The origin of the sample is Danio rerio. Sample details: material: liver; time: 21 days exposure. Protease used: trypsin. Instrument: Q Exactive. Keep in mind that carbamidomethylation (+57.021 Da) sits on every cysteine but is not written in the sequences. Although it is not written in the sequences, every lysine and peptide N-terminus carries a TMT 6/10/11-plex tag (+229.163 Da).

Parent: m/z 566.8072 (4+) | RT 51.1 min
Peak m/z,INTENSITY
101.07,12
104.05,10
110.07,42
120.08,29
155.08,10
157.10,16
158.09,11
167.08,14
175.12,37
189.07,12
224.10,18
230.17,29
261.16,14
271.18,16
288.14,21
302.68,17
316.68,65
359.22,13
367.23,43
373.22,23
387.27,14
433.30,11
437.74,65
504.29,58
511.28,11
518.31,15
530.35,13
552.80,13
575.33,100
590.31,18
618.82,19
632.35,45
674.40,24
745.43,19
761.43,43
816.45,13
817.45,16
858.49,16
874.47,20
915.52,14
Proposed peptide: HHQIEFTGGLGPSVGMVLR
Assignment confidence: 0.99
Runners-up: none close
Modified residues: only the fixed ones
Elemental formula: C98[13C]4H163N28[15N]O27S
Mass error: -4.5 ppm
Bond coverage: 16 of 18
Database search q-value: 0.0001
Protein: Alanine--glyoxylate aminotransferase (agxtb, Q6PHK4)
Position in protein: 373-391
Residues whose order the peaks leave open: T7-G8, V17-L18
Peak labels: 175.12 = y1, 387.27 = y3, 518.31 = y4, 575.33 = y5, 674.40 = y6, 761.43 = y7, 858.49 = y8, 915.52 = y9, 367.23 = b1, 504.29 = b2, 632.35 = b3, 316.68 = b3++, 745.43 = b4, 373.22 = b4++, 874.47 = b5, 437.74 = b5++, 511.28 = b6++, 590.31 = b8++, 618.82 = b9++, 158.09 = y1-NH3, 271.18 = y2-NH3, 552.80 = b7-H2O++, 155.08 = GP internal, 157.10 = VG internal, 189.07 = GM internal, 288.14 = VGM internal, 101.07 = imm. Q, 104.05 = imm. M, 110.07 = imm. H, 120.08 = imm. F, 230.17 = intact tag